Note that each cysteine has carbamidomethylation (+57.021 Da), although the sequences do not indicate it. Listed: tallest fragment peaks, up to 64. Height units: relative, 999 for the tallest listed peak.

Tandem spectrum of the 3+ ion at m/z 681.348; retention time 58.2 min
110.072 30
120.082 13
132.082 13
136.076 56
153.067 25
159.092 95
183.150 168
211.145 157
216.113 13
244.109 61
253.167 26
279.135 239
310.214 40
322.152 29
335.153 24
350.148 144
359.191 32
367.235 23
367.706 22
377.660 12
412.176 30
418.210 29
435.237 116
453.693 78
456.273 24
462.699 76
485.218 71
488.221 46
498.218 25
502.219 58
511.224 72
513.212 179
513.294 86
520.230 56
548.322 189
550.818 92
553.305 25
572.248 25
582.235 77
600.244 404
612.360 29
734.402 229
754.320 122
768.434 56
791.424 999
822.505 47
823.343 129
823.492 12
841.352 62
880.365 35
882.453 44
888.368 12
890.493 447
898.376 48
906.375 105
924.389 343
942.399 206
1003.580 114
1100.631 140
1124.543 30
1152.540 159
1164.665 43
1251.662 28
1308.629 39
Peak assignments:
279.135 → y2 +PY
435.237 → y3 +R
548.322 → y4 +L
734.402 → y5 +W
367.706 → y5²⁺
791.424 → y6 +G
890.493 → y7 +V
1003.580 → y8 +L
1100.631 → y9 +P
550.818 → y9²⁺
350.148 → b3 +[Gln->pyro-Glu]-QTH
513.212 → b4 +Y
600.244 → b5 +S
754.320 → b7 +PG
377.660 → b7²⁺
841.352 → b8 +S
942.399 → b9 +T
520.230 → b10²⁺ +P
1152.540 → b11 +L
1308.629 → b13 +VG
882.453 → b16²⁺ +WLR
418.210 → y3-NH3
359.191 → y5-NH3²⁺
582.235 → b5-H2O
823.343 → b8-H2O
412.176 → b8-H2O²⁺
924.389 → b9-H2O
462.699 → b9-H2O²⁺
511.224 → b10-H2O²⁺
322.152 → a3
485.218 → a4
572.248 → a5
1124.543 → a11
183.150 → internal-PL-CO
211.145 → internal-PL
216.113 → internal-GW-CO
244.109 → internal-GW
310.214 → internal-PLV
367.235 → internal-PLVG
456.273 → internal-WLR
513.294 → internal-GWLR
553.305 → internal-PGSTPL
110.072 → imm(H)
136.076 → imm(Y)
159.092 → imm(W)
Top hit: [Gln->pyro-Glu]-QTHYSPGSTPLVGWLRPY
Certainty: firm, 99%
Alternatives: none
Modified residues: cyclisation to pyroglutamate on the N-terminus | Molecular formula: C96H136N24O26 | Matched intensity: 89% | Source protein: Snurportin-1 (SNUPN, O95149) | Residues: 263-280 | Species: Homo sapiens | Precursor neutral mass: 2041.022 Da | Residues whose order the peaks leave open: Q1-H3, P6-G7, P17-Y18

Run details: Sample organism: Homo sapiens. The technique used to fragment the peptides was HCD.